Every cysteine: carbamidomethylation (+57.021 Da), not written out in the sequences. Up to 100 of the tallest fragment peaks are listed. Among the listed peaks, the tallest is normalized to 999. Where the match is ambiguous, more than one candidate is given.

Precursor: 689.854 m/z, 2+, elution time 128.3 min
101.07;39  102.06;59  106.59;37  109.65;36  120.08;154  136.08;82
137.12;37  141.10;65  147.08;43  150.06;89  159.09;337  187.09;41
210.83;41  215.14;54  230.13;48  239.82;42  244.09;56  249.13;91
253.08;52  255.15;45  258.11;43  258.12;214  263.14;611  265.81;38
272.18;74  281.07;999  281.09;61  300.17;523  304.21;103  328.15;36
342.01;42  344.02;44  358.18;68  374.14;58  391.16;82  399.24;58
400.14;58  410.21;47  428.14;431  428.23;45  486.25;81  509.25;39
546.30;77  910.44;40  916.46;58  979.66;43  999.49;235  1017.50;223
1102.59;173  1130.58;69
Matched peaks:
150.06: y1
249.13: y2
399.24: b3
546.30: b4
916.46: b8
1017.50: b9
509.25: b9²⁺
1130.58: b10
999.49: b9-H2O
1102.59: a10
102.06: Imm-E
120.08: Imm-F
Top hit: RLEFPSGETIVM
Est. probability: 0.99
Formula: C61H99N15O19S; Monoisotopic mass: 1377.6962 Da; Intensity explained: 22%; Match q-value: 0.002; Taxon: Homo sapiens; Observed mass: 1377.693 Da

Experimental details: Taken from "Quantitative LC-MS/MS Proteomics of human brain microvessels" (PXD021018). The biological source of the sample is Homo sapiens. Sample conditions: material: brain microvessels; extract: tryptic peptides (FASP). Cleaved with trypsin. Acquisition details: instrument Q Exactive HF, fragmentation HCD.